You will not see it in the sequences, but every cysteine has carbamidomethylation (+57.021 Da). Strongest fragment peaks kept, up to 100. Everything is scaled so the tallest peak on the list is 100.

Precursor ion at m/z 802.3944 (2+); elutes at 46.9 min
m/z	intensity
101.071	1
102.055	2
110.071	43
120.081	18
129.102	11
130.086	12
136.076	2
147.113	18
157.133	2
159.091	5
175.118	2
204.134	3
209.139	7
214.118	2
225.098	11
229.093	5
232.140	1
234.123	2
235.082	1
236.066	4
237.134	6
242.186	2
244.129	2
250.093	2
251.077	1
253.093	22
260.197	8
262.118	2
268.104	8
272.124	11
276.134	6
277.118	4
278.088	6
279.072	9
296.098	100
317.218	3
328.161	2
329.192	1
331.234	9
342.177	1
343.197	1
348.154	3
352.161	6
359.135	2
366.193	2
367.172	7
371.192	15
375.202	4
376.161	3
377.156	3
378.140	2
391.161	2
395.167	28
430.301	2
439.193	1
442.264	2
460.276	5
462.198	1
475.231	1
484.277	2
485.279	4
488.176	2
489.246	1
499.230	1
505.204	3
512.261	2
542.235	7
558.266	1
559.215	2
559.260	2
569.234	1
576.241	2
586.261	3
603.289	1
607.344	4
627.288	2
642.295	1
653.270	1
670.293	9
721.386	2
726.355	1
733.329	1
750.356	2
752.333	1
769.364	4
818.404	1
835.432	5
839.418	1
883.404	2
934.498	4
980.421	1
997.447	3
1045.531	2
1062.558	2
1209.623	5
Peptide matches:
* [Carbamyl]-DHVFQVNNFEALK, probability 0.99
Modified residues: carbamylation on the N-terminus
Elemental formula: C72H106N20O22
Precursor mass error: -3.0 ppm
Intensity explained: 74%
Backbone bonds with an ion: 11 of 12
Species: Homo sapiens
Observed mass: 1602.774 Da
Fragment assignments: imm. Q (101.07), imm. E (102.06), imm. H (110.07), imm. F (120.08), y1-H2O (129.10), y1-NH3 (130.09), y1 (147.11), int(HV-CO) (209.14), int(VN) (214.12), int(NN) (229.09), int(NF-CO) (234.12), int(HV) (237.13), y2-H2O (242.19), y2 (260.20), int(NF) (262.12), a2 (268.10), int(FQ) (276.13), int(FE) (277.12), b2-H2O (278.09), b2 (296.10), int(VNN) (328.16), y3 (331.23), int(QVN) (342.18), int(FEA) (348.15), a3 (367.17), int(VFQ) (375.20), int(NNF) (376.16), b3-H2O (377.16), int(NFE) (391.16), b3 (395.17), y4-H2O (442.26), y4 (460.28), int(NFEA) (462.20), int(VNNF) (475.23), int(FQVN) (489.25), b8 2+ (499.23), int(NNFE) (505.20), int(HVFQ) (512.26), b4 (542.24), y5 (607.34), a5 (642.30), b5-NH3 (653.27), b5 (670.29), y6 (721.39), b6-NH3 (752.33), b6 (769.36), y7-NH3 (818.40), y7 (835.43), b7 (883.40), y8 (934.50), b8-NH3 (980.42), b8 (997.45), y9-NH3 (1045.53), y9 (1062.56), y10 (1209.62)

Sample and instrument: Species sampled: Homo sapiens. Sample conditions: clinical group: histologically normal; time: adult; material: monocytes; extract: basic reversed-phase peptide fractionation; method: basic reversed-phase fractionation, LTQ Orbitrap Velos; fraction: 11. Digestion was done with trypsin. How were the ions fragmented? By HCD.